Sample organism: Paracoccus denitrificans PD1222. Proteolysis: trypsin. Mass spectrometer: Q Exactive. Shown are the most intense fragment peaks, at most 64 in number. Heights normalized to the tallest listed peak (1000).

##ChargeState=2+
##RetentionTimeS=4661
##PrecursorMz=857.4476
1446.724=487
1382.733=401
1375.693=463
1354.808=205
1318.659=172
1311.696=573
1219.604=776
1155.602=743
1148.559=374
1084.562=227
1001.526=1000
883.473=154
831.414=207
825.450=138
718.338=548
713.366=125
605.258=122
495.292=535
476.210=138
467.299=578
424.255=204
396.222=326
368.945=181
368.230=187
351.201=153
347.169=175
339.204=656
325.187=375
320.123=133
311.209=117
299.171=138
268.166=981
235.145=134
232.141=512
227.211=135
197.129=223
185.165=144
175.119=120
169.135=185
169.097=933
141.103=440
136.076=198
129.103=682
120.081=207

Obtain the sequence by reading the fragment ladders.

The 2+ precursor ion, m/z 857.4476, has neutral mass 1712.881 Da.

From the C-terminus, the y series, with water plus one proton (19.018) as its origin:
y1 175.119: +156.101 = R
y2 232.141: +57.022 = G
y3 347.169: +115.028 = D
y4 476.210: +129.041 = E
y5 605.258: +129.048 = E
y6 718.338: +113.080 = L/I
y7 831.414: +113.076 = L/I
y9 1001.526: +170.112 = maybe A + V, or G + L/I; order not shown
y10 1148.559: +147.033 = M(+15.99)
y11 1219.604: +71.045 = A
y12 1318.659: +99.055 = V
y13 1375.693: +57.034 = G
y14 1446.724: +71.031 = A
Gap between the last y ion and the whole peptide (MH+): 267.16 = unidentified residues

Series: b; read from: N-terminus; start: a proton (1.007):
b2 169.097: +168.090 = maybe A + P; order not shown
b3 268.166: +99.069 = V
b4 339.204: +71.038 = A
b5 396.222: +57.018 = G
b6 495.292: +99.070 = V
b8 713.366: +218.074 = maybe A + M(+15.99), or M + S; order not shown
b10 883.473: +170.107 = maybe A + V, or G + L/I; order not shown

From these steps alone: (168.090 Da)VAGVAM[+15.9949](170.107 Da)LLEEDGR. L is written for L/I.

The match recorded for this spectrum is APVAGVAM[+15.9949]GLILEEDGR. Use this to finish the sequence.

AP accounts for the 168.090 gap (calc. 168.090).
GL accounts for the 170.107 gap (calc. 170.106).
Whole peptide: calculated 1712.877 Da, measured 1712.881.

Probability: 99%
What each peak is:
mz,ion
141.10,a2
169.10,b2
169.14,PV-CO internal
175.12,y1
197.13,PV internal
232.14,y2
268.17,b3
299.17,AGVA internal
311.21,a4
325.19,PVAG internal
339.20,b4
347.17,y3
368.23,a5
396.22,b5
424.26,PVAGV internal
467.30,a6
476.21,y4
495.29,b6
605.26,y5
713.37,b8
718.34,y6
825.45,p-CH4SO^2+
831.41,y7
883.47,b10
1001.53,y9
1084.56,y10-CH4SO
1148.56,y10
1155.60,y11-CH4SO
1219.60,y11
1311.70,y13-CH4SO
1318.66,y12
1375.69,y13
1382.73,y14-CH4SO
1446.72,y14